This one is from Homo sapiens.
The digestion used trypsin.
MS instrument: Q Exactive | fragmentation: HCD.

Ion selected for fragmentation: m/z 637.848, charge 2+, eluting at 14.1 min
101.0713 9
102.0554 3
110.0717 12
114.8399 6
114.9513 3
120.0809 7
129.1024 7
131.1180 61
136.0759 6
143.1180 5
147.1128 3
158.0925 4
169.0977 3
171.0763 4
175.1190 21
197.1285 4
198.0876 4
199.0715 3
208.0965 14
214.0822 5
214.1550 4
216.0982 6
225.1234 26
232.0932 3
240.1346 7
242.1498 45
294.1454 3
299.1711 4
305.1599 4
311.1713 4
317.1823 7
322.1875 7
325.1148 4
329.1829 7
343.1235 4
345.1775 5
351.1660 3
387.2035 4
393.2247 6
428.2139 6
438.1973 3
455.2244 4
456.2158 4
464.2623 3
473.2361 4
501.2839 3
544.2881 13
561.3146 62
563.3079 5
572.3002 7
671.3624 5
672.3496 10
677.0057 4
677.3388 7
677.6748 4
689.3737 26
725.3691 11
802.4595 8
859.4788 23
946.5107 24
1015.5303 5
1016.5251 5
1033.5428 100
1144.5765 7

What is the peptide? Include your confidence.
LQSSGIQPAAFR
Probability: 99%

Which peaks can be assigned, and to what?
101.0713 (imm. Q), 120.0809 (imm. F), 158.0925 (y1-NH3), 169.0977 (internal PA), 175.1190 (y1), 198.0876 (internal QS-H2O), 214.0822 (internal SSG-H2O), 214.1550 (a2), 216.0982 (internal QS), 225.1234 (b2-NH3), 232.0932 (internal SSG), 240.1346 (internal PAA), 242.1498 (b2), 299.1711 (internal GIQ), 305.1599 (y2-NH3), 311.1713 (b3-H2O), 322.1875 (y2), 329.1829 (b3), 345.1775 (internal SSGI), 387.2035 (internal PAAF), 393.2247 (y3), 455.2244 (b5-H2O), 464.2623 (y4), 473.2361 (b5), 544.2881 (y5-NH3), 561.3146 (y5), 572.3002 (y11-H2O 2+), 672.3496 (y6-NH3), 689.3737 (y6), 802.4595 (y7), 859.4788 (y8), 946.5107 (y9), 1015.5303 (y10-H2O), 1016.5251 (y10-NH3), 1033.5428 (y10), 1144.5765 (y11-NH3)